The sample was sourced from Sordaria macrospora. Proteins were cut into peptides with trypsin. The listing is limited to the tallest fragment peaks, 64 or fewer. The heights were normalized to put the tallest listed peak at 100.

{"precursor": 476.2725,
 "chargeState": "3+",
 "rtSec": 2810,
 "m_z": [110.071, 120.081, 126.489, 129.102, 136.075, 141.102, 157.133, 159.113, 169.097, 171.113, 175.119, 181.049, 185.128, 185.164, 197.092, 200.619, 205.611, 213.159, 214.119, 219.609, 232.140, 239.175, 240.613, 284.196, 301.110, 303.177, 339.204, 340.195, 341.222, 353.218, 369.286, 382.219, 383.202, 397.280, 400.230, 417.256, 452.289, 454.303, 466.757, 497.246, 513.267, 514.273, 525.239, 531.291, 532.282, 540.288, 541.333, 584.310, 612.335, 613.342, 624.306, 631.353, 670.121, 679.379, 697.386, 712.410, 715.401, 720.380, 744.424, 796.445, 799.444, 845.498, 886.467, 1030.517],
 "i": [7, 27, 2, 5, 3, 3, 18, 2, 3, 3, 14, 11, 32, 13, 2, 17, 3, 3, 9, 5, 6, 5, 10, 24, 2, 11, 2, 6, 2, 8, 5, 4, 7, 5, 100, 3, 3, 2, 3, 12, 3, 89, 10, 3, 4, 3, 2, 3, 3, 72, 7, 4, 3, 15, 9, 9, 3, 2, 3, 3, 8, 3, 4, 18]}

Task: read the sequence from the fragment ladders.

The precursor at m/z 476.2725, charge 3+, has a neutral mass of 1425.796 Da.

Here is the y series, read from the C-terminus and starting from water plus a proton (19.018):
y1 175.119: +156.101 = R
y2 232.140: +57.021 = G
y3 303.177: +71.037 = A
y4 400.230: +97.053 = P
y5 514.273: +114.043 = N
y6 613.342: +99.069 = V
y7 712.410: +99.068 = V
y8 799.444: +87.034 = S
y9 886.467: +87.023 = S
y11 1030.517: +144.050 = a gap that fits G + S (order open)
Spacing between the final y ion and MH+: 396.29 = a gap that this step does not resolve

b ions read from the N-terminal end; the starting point is a proton (1.007):
b2 185.128: +184.121 = a gap that fits A + L/I (order open)
b3 284.196: +99.068 = V
b4 397.280: +113.084 = L/I
b5 454.303: +57.023 = G
b6 541.333: +87.030 = S
b8 715.401: +174.068 = perhaps S + S

From these steps alone: (184.121 Da)VLGSSSVVNPAGR. Each L may be isoleucine.

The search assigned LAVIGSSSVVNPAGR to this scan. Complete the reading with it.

184.121: LA, 184.121 by calculation
The whole peptide comes to 1425.794 Da, against 1425.796 measured.

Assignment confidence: 0.99
Fragment assignments:
400.230  y4
514.273  y5
613.342  y6
185.128  b2
284.196  b3
157.133  a2
1030.517  y11
200.619  y4++
175.119  y1
185.164  internal-VI-CO
497.246  y5-NH3
303.177  y3
214.119  internal-VN
712.410  y7
697.386  b8-H2O
799.444  y8
383.202  y4-NH3
232.140  y2
397.280  b4
369.286  a4
382.219  y4-H2O
886.467  y9
715.401  b8
171.113  internal-AV
169.097  internal-PA
213.159  internal-VI
141.102  internal-PA-CO
454.303  b5
541.333  b6